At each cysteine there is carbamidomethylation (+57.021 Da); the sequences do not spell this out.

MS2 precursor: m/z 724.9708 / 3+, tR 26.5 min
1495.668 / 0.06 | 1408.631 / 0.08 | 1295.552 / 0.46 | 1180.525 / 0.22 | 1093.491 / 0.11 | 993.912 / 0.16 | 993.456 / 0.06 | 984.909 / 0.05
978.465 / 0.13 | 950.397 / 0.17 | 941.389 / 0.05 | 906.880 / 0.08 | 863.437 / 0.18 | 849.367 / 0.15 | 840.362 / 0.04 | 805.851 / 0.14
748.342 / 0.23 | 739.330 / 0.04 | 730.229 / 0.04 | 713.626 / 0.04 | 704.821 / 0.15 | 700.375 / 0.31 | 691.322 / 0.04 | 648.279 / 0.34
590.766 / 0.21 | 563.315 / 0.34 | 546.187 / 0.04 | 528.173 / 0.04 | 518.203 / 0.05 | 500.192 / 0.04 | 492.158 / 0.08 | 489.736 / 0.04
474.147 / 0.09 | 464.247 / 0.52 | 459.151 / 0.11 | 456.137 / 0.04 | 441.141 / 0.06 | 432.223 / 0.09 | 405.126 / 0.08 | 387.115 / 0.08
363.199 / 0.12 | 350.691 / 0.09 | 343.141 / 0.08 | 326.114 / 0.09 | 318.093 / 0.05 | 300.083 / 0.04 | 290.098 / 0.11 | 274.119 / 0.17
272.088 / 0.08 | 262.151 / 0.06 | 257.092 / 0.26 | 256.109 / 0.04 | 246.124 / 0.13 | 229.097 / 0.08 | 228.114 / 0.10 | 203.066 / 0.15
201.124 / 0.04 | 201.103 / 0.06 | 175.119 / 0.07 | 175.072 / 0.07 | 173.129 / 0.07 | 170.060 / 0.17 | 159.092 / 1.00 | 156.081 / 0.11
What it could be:
1. WSSDSDSIDSDDYHVTTSR	0.99
Calculated mass: 2171.8879 Da; Error: +1.2 ppm; Protein: Translation initiation factor IF-2 (infB, Q7MYY7); Position in protein: 234-252
Peak labels:
1495.668 / 0.06 = y(13) | 1408.631 / 0.08 = y(12) | 1295.552 / 0.46 = y(11) | 1180.525 / 0.22 = y(10) | 1093.491 / 0.11 = y(9) | 993.912 / 0.16 = y(18)++ | 993.456 / 0.06 = unknown | 984.909 / 0.05 = y(18)-H2O++
978.465 / 0.13 = y(8) | 950.397 / 0.17 = y(17)++ | 941.389 / 0.05 = y(17)-H2O++ | 906.880 / 0.08 = y(16)++ | 863.437 / 0.18 = y(7) | 849.367 / 0.15 = y(15)++ | 840.362 / 0.04 = y(15)-H2O++ | 805.851 / 0.14 = y(14)++
748.342 / 0.23 = y(13)++ | 739.330 / 0.04 = y(13)-H2O++ | 730.229 / 0.04 = unknown | 713.626 / 0.04 = unknown | 704.821 / 0.15 = y(12)++ | 700.375 / 0.31 = y(6) | 691.322 / 0.04 = unknown | 648.279 / 0.34 = y(11)++
590.766 / 0.21 = y(10)++ | 563.315 / 0.34 = y(5) | 546.187 / 0.04 = unknown | 528.173 / 0.04 = unknown | 518.203 / 0.05 = unknown | 500.192 / 0.04 = unknown | 492.158 / 0.08 = unknown | 489.736 / 0.04 = y(8)++
474.147 / 0.09 = unknown | 464.247 / 0.52 = y(4) | 459.151 / 0.11 = unknown | 456.137 / 0.04 = unknown | 441.141 / 0.06 = unknown | 432.223 / 0.09 = y(7)++ | 405.126 / 0.08 = int(SDSD) | 387.115 / 0.08 = unknown
363.199 / 0.12 = y(3) | 350.691 / 0.09 = y(6)++ | 343.141 / 0.08 = b(3)-H2O | 326.114 / 0.09 = unknown | 318.093 / 0.05 = int(DSD) | 300.083 / 0.04 = int(DSD-H2O) | 290.098 / 0.11 = int(SSD) | 274.119 / 0.17 = b(2)
272.088 / 0.08 = int(SSD-H2O) | 262.151 / 0.06 = y(2) | 257.092 / 0.26 = unknown | 256.109 / 0.04 = b(2)-H2O | 246.124 / 0.13 = a(2) | 229.097 / 0.08 = unknown | 228.114 / 0.10 = unknown | 203.066 / 0.15 = int(SD)
201.124 / 0.04 = int(SI) | 201.103 / 0.06 = unknown | 175.119 / 0.07 = y(1) | 175.072 / 0.07 = int(SS) | 173.129 / 0.07 = int(SI-CO) | 170.060 / 0.17 = unknown | 159.092 / 1.00 = imm. W | 156.081 / 0.11 = unknown

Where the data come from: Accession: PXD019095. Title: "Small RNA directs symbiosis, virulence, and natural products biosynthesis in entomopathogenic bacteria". The sample derives from Photorhabdus laumondii. The proteins were cleaved with trypsin. Run on Q Exactive.